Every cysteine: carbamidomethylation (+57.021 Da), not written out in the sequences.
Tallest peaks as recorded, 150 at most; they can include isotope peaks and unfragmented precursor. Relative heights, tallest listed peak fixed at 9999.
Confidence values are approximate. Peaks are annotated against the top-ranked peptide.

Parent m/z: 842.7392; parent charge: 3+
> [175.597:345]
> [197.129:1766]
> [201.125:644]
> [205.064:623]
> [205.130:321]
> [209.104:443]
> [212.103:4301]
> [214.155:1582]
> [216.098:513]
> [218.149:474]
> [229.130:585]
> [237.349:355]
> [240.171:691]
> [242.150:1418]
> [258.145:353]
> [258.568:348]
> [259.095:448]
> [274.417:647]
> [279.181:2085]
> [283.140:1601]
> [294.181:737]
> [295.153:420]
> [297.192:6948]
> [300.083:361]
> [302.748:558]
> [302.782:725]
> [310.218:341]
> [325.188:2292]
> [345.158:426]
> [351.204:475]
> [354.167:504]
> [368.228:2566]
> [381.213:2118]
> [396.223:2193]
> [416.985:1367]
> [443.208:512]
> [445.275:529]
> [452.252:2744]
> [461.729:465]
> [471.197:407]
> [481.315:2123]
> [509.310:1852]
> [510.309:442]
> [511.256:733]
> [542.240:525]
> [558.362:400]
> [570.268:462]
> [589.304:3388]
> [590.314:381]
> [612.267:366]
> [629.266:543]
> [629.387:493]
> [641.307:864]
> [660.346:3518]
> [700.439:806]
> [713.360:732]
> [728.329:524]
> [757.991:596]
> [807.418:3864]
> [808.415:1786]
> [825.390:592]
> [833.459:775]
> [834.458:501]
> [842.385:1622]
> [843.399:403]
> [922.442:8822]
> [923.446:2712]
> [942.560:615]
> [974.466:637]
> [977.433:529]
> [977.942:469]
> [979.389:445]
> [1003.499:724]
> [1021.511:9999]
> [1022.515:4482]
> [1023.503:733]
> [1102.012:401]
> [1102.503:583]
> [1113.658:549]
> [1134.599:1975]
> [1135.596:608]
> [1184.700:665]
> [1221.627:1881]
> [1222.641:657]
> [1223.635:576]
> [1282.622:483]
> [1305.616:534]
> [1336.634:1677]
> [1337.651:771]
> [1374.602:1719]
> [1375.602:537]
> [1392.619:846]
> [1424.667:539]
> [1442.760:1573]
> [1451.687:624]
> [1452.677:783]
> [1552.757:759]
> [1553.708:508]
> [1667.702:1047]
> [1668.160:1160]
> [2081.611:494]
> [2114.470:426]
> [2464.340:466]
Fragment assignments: 1021.511 (y9); 922.442 (y8); 297.192 (a4); 1022.515 (y9 M+1); 212.103 (b3); 807.418 (y7); 660.346 (y6); 589.304 (y5); 452.252 (y4); 923.446 (y8 M+1); 368.228 (a5); 325.188 (b4); 396.223 (b5); 481.315 (a6); 381.213 (y3); 1134.599 (y10); 1221.627 (y11); 509.310 (b6); 808.415 (y7 M+1); 1374.602 (b14-H2O); 1336.634 (y12); 242.150 (internal-GIA); 1392.619 (b14); 1552.757 (y14); 294.181 (y2); 511.256 (y9^2+); 713.360 (b8); 1003.499 (y9-H2O); 1222.641 (y11 M+1); 201.125 (internal-SI); 974.466 (b10); 1451.687 (y13); 205.064 (internal-GM[+15.9949]); 1135.596 (y10 M+1); 825.390 (y15-NH3^2+); 1223.635 (y11 M+2); 1375.602 (b14-H2O M+1); 216.098 (internal-NT); 461.729 (y8^2+); 209.104 (internal-AH); 510.309 (b6 M+1); 295.153 (y5^2+); 471.197 (internal-DFAH)
Peptide: GPGIALGM[+15.9949]FNTDDSIVDFAHASFK [0.99]
Formula: C113H168N28O36S
Precursor mass error: +2.4 ppm
Explained intensity: 68%
Backbone bonds with an ion: 18 of 23
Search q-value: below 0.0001
Observed mass: 2525.196 Da
Residues whose order the peaks leave open: G1-G3, G7-M8, F9-N10, F23-K24

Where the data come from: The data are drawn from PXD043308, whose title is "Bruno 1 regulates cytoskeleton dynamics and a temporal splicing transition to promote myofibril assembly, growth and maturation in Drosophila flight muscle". Source species: Drosophila melanogaster. Conditions of this sample: material: flight muscle. Digestion was done with trypsin. The spectra come from Q Exactive HF, and fragmentation was by HCD.